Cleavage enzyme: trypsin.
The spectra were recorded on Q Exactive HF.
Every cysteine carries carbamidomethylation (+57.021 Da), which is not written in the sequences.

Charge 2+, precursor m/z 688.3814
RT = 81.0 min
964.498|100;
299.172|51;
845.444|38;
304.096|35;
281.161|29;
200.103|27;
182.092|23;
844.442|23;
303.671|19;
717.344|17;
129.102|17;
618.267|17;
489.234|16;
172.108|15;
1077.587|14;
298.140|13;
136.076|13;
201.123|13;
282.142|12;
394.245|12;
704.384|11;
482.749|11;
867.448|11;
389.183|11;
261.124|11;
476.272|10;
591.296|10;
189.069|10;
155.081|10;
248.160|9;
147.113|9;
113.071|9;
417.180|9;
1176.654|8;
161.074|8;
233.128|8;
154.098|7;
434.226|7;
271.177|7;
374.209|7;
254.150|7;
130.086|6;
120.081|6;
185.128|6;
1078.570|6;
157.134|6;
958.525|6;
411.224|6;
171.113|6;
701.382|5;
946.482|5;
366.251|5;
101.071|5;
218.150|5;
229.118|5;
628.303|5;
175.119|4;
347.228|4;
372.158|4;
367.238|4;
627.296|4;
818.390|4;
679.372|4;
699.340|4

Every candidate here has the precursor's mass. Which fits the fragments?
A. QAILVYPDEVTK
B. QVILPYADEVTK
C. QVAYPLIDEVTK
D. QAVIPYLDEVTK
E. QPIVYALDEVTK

Pick D, QAVIPYLDEVTK. Totals of matched b and y ions: 7 for A, 5 for B, 8 for C, 14 for D and 6 for E.

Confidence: fairly confident
Annotated peaks:
147.113,y1
248.160,y2
347.228,y3
476.272,y4
591.296,y5
704.384,y6
867.448,y7
434.226,y7^2
964.498,y8
482.749,y8^2
1077.587,y9
1176.654,y10
200.103,b2
299.172,b3
129.102,y1-H2O
130.086,y1-NH3
946.482,y8-H2O
182.092,b2-H2O
281.161,b3-H2O
282.142,b3-NH3
394.245,b4-H2O
101.071,a1
172.108,a2
271.177,a3
679.372,p-H2O^2
171.113,internal AV
201.123,internal VT
229.118,internal LD
233.128,internal PY-CO
261.124,internal PY
374.209,internal IPY
489.234,internal PYLD
717.344,internal PYLDEV
136.076,Y immonium